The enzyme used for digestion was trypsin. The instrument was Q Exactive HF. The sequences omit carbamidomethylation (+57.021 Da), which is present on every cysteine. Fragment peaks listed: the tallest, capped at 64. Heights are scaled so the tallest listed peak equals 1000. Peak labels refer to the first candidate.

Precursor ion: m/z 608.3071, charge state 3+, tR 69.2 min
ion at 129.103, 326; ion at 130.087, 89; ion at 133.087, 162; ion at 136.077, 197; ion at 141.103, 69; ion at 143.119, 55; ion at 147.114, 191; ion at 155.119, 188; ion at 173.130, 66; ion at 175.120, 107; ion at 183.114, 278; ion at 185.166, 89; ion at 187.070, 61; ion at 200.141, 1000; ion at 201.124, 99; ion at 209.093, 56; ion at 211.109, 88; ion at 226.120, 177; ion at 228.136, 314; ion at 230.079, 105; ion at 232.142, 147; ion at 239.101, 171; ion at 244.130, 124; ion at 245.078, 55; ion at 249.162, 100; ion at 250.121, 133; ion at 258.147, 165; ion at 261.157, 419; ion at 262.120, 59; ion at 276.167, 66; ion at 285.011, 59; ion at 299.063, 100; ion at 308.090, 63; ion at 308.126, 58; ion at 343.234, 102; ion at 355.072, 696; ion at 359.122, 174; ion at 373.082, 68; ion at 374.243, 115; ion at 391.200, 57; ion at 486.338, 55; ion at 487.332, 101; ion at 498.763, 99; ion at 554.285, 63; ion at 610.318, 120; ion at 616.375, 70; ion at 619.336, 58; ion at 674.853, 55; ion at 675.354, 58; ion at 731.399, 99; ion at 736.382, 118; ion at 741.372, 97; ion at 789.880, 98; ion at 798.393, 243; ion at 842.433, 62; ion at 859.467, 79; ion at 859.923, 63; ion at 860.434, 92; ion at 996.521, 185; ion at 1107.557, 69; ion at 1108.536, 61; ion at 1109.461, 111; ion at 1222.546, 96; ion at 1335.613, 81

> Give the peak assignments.
129.10 [y1-18]; 130.09 [y1-17]; 147.11 [y1]; 200.14 [a2]; 211.11 [b2-17]; 228.14 [b2]; 230.08 [int. ND]; 244.13 [y2-17]; 245.08 [int. DE]; 261.16 [y2]; 359.12 [int. NDE]; 374.24 [y3]; 487.33 [y4]; 498.76 [y8(2+)]; 554.29 [y9-17(2+)]; 616.38 [y5]; 619.34 [y10(2+)]; 674.85 [y11-18(2+)]; 675.35 [y11-18(2+) iso1]; 731.40 [y6]; 741.37 [y12(2+)]; 789.88 [y13-17(2+)]; 798.39 [y13(2+)]; 842.43 [y7-17]; 859.47 [y7]; 996.52 [y8]; 1107.56 [y9-17]

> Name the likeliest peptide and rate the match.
{"NLNDEIQHQDELINK": "99%"}

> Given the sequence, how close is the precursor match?
+7.5 ppm, based on a calculated m/z of 608.3025.